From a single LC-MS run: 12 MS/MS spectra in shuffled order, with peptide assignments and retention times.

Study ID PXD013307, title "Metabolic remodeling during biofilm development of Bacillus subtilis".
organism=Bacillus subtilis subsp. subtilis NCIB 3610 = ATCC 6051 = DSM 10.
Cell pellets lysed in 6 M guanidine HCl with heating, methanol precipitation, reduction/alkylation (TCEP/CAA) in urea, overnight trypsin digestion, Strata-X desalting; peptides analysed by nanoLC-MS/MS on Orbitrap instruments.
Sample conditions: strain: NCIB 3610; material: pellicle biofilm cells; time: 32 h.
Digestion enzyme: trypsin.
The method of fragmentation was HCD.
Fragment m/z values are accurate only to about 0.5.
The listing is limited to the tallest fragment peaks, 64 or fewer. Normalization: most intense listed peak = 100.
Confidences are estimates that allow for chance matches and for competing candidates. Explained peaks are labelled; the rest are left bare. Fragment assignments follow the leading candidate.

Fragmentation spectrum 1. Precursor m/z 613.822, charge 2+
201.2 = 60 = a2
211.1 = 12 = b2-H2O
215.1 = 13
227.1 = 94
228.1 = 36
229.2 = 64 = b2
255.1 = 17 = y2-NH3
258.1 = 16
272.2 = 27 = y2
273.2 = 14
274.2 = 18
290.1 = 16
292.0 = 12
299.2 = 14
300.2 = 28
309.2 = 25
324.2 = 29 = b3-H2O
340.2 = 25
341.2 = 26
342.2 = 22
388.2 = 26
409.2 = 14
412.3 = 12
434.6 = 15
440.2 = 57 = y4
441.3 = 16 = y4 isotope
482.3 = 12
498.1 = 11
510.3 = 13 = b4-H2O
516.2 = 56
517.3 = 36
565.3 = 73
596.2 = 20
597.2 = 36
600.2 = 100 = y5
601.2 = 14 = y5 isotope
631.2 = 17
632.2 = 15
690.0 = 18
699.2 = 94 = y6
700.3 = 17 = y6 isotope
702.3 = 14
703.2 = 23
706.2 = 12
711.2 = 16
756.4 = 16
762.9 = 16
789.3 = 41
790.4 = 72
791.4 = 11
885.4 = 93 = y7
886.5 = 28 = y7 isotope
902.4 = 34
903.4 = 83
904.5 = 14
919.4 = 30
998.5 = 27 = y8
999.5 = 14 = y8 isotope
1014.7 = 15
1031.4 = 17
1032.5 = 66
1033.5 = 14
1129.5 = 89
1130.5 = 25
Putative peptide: EVIWVC[Carbamidomethyl]PAPR, probability 99%
Recorded at 40.1 min

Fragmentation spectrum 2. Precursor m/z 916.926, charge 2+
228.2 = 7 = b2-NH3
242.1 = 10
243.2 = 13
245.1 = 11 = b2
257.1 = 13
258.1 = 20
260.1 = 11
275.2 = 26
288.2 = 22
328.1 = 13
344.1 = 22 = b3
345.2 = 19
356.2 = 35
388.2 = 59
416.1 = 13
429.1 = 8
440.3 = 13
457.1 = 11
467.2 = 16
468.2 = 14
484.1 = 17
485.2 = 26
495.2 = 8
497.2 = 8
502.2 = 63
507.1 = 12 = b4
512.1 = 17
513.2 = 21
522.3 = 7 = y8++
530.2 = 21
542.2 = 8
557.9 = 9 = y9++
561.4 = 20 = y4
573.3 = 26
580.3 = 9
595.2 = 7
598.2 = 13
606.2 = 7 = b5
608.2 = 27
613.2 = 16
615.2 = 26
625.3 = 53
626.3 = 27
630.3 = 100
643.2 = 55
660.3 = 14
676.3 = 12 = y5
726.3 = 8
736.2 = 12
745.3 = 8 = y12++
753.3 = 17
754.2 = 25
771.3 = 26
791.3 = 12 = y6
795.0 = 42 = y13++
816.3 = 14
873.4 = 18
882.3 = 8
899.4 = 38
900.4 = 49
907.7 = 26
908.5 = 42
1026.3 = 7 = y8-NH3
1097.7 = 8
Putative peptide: EDVYVLAHDDDRTER, probability 99%
Recorded at 26.1 min

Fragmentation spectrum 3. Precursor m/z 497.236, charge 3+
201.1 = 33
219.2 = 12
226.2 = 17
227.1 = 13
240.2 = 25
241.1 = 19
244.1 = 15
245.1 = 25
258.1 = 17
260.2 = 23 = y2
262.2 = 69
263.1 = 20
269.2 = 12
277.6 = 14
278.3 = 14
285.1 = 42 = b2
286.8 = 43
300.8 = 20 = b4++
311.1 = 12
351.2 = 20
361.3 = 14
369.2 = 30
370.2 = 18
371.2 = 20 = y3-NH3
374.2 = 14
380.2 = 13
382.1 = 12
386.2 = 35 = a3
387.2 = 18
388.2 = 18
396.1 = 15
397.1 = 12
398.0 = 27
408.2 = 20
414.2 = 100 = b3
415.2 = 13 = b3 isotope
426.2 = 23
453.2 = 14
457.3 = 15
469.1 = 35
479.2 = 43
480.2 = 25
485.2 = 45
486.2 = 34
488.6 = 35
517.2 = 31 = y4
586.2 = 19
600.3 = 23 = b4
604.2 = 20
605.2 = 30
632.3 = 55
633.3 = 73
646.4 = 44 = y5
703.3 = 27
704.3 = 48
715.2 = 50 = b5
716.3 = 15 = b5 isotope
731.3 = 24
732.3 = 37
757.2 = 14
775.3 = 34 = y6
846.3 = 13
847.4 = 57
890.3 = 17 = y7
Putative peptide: RQEWDEEEQLK, probability 99%
Recorded at 25.0 min

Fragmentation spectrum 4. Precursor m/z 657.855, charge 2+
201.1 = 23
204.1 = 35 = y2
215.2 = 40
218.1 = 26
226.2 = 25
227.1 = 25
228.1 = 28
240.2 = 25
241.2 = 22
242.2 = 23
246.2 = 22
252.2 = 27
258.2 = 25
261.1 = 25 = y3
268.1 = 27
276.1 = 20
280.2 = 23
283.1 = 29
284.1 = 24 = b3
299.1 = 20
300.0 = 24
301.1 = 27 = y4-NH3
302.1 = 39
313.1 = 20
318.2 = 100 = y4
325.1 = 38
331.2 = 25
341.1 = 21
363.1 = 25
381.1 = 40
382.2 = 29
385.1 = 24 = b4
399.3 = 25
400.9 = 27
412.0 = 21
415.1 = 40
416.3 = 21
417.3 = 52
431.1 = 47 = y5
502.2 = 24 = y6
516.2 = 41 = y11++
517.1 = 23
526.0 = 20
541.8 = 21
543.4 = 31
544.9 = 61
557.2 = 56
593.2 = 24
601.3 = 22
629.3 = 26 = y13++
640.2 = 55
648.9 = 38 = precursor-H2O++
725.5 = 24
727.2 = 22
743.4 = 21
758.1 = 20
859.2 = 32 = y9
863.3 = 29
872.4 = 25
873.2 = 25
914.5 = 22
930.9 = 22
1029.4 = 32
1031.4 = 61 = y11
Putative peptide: GIITADQNAIGGGK, probability 99%
Recorded at 30.6 min

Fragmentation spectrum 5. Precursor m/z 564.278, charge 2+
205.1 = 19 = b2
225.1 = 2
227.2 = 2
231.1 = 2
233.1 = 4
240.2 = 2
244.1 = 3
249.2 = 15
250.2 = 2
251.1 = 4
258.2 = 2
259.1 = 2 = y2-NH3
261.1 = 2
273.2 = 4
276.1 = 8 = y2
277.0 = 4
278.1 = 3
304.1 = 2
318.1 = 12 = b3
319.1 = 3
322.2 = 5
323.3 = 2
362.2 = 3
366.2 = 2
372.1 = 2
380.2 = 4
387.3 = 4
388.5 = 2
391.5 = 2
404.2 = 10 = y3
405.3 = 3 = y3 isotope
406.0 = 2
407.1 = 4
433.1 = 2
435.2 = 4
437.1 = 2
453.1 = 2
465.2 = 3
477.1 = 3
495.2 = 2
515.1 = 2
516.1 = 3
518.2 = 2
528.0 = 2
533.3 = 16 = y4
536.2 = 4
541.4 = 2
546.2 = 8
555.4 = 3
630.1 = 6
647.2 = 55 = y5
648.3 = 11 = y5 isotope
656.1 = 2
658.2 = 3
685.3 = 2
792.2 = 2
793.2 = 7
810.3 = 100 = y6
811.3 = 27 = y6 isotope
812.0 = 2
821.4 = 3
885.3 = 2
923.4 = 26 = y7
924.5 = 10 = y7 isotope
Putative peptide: GFIYNEQTR, probability 99%
Recorded at 27.9 min

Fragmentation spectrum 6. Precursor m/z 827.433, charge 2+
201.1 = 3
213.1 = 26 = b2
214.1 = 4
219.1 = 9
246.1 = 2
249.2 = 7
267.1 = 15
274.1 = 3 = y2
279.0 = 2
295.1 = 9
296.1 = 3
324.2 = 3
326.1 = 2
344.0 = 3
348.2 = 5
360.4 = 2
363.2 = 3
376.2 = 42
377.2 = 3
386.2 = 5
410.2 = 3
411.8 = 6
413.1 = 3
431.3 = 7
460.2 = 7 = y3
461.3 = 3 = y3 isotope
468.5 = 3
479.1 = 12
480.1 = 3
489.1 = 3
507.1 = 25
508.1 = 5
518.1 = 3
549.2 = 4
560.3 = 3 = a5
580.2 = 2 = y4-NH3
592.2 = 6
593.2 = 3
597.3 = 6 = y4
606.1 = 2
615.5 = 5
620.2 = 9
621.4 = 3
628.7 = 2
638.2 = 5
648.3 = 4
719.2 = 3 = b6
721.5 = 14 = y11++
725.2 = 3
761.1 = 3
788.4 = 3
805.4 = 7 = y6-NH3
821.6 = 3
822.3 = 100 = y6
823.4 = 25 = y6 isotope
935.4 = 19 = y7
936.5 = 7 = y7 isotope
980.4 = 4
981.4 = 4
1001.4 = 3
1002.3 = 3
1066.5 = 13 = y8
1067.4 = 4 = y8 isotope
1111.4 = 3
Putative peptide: VLPDYMIPQHWVR, probability 99%
Recorded at 47.1 min

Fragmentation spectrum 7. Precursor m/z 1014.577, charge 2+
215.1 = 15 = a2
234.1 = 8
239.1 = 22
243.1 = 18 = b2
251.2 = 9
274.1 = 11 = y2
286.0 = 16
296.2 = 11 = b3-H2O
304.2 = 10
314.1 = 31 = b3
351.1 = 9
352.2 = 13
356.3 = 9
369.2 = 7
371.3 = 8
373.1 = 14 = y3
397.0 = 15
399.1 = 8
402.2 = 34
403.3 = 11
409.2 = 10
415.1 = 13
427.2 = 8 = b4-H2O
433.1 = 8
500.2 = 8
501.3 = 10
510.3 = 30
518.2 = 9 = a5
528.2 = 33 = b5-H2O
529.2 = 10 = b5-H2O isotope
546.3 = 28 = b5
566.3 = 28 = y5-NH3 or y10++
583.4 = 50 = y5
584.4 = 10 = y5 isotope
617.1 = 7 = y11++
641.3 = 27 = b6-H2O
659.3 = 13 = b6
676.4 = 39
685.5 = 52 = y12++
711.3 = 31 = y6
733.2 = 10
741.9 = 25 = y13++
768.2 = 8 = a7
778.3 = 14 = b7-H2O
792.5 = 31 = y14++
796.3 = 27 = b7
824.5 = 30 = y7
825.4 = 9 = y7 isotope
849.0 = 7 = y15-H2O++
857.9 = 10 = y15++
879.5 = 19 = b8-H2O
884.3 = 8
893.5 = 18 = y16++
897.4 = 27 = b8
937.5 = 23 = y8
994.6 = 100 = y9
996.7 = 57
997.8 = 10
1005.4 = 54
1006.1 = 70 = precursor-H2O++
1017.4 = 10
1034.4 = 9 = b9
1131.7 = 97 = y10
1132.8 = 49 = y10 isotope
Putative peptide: ELAMTIHTHGIIQPIVVR, probability 99%
Recorded at 44.0 min

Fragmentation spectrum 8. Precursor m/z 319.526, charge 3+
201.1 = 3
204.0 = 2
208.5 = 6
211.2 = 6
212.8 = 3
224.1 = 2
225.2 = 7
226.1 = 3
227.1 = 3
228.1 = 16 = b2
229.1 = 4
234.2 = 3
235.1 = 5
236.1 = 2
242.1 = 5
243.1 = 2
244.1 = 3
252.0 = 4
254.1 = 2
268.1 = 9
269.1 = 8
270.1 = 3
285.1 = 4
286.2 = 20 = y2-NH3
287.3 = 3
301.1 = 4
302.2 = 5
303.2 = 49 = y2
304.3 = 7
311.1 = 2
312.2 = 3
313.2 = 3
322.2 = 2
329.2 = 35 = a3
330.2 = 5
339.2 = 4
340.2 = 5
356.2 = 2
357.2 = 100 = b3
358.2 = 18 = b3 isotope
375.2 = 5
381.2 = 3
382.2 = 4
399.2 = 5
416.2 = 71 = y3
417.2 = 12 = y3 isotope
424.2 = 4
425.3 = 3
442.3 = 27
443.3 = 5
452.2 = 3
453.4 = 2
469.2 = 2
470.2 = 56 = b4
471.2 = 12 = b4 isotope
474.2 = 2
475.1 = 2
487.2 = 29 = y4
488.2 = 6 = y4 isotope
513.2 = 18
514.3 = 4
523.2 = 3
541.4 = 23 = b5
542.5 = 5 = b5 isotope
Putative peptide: RAELALQR, probability 99%
Recorded at 22.0 min

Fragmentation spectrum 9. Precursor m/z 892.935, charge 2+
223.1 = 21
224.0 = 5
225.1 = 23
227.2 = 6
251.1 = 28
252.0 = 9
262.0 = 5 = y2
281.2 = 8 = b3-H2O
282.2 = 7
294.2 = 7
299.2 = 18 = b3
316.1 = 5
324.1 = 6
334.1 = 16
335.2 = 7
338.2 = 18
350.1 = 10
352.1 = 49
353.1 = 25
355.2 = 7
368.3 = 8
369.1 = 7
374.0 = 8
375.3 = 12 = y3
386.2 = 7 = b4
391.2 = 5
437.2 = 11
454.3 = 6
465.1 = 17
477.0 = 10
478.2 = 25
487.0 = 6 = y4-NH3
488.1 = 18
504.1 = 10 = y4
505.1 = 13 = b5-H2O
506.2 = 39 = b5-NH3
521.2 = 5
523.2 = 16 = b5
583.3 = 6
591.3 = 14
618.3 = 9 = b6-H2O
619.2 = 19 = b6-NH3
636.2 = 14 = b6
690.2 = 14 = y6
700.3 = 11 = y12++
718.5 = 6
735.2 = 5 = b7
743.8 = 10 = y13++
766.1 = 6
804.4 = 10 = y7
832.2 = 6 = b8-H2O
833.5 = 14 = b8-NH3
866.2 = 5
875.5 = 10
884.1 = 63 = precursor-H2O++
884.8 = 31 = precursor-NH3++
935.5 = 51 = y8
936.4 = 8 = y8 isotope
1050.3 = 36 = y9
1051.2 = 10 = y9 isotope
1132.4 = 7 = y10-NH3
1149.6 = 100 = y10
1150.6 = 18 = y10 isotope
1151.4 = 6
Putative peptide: QAVSHIVDMNGEELSR, probability 99%
Recorded at 32.4 min

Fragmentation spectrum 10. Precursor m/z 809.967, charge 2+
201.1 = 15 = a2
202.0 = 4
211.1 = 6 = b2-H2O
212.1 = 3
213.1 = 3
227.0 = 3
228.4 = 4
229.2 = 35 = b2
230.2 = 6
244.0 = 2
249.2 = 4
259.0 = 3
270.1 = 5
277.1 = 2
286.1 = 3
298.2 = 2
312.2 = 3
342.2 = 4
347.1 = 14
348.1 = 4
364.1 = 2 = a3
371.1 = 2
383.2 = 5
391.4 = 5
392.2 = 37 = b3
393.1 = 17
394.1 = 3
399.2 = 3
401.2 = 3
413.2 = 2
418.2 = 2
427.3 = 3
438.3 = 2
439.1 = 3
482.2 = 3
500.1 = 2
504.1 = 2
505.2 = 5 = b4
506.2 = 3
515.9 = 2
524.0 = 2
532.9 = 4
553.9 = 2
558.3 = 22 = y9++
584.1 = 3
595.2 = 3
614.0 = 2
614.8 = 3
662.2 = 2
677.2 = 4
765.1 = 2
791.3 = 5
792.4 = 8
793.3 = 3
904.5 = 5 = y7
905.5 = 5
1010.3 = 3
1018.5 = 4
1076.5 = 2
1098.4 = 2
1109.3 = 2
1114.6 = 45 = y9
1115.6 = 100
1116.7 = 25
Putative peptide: DLYIPLINFELLR, probability 99%
Recorded at 72.7 min

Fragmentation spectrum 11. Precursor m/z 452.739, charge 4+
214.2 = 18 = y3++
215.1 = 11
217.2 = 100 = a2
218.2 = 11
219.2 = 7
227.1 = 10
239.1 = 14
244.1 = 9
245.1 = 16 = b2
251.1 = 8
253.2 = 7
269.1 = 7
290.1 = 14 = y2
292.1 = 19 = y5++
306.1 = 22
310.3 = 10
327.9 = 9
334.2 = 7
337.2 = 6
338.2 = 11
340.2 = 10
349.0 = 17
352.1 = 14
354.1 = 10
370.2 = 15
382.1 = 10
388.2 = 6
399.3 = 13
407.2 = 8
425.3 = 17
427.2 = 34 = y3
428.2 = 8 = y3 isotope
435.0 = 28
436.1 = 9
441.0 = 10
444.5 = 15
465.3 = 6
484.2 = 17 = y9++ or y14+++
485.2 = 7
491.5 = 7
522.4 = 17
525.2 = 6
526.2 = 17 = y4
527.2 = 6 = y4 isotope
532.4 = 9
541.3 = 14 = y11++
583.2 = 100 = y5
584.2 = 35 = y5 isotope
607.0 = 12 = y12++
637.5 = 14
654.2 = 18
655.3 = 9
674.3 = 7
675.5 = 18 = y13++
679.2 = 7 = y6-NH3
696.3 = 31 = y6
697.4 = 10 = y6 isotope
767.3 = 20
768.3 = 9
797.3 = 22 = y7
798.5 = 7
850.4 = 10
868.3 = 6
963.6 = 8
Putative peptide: MIITHMGGGITIGVHDR, probability 99%
Recorded at 37.8 min

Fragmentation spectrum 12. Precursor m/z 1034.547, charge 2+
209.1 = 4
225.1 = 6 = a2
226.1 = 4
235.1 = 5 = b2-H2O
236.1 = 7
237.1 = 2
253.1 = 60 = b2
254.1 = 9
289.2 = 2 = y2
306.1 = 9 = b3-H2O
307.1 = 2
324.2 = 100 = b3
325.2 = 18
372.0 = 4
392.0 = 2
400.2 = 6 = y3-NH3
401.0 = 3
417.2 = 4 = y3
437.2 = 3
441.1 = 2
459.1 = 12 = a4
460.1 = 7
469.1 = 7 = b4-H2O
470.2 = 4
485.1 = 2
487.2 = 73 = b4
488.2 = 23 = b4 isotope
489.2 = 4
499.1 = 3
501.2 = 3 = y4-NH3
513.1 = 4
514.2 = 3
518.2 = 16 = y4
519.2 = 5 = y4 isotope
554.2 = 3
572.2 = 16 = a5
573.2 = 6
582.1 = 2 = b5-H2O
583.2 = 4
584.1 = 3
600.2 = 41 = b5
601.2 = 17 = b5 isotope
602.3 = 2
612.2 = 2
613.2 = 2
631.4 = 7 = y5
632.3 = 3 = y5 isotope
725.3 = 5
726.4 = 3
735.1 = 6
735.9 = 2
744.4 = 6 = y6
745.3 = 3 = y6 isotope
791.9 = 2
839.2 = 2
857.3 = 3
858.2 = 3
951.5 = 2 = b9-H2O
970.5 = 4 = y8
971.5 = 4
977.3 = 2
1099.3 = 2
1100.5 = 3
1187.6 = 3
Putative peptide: DHAYLPQGSELLLITQNR, probability 99%
Recorded at 49.1 min